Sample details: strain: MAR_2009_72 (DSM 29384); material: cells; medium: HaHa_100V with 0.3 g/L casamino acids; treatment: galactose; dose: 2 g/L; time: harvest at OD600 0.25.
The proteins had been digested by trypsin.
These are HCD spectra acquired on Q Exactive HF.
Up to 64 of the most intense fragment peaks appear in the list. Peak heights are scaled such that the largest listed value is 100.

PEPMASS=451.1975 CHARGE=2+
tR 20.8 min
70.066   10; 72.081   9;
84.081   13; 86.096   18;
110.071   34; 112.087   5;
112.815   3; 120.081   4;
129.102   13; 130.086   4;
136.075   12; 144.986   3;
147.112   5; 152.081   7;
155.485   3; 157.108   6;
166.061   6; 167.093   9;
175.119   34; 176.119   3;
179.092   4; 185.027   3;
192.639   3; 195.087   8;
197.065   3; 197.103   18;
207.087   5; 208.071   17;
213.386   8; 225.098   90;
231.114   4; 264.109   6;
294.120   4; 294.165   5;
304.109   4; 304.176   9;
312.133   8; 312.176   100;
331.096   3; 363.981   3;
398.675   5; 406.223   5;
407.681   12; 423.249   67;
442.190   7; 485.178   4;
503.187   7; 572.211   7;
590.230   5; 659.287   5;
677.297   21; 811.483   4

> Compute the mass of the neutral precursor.
900.380 Da [(m/z − 1.00728) × 2].

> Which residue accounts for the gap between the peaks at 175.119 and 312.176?
The residue matching the gap of 137.057 is histidine (H), residue mass 137.059.

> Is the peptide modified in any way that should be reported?
No, none to report.

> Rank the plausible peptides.
SHSYDHR
Confidence in the match: very high, 98%

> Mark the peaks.
110.071 is imm H | 112.087 is imm R-NH3 | 136.075 is imm Y | 157.108 is y1-H2O | 175.119 is y1 | 197.103 is a2 | 207.087 is b2-H2O | 225.098 is b2 | 294.120 is b3-H2O | 294.165 is y2-H2O | 312.133 is b3 | 312.176 is y2 | 398.675 is y6-H2O^2+ | 407.681 is y6^2+ | 442.190 is prec-H2O^2+ | 503.187 is int(HSYD) | 572.211 is b5-H2O | 659.287 is y5-H2O | 677.297 is y5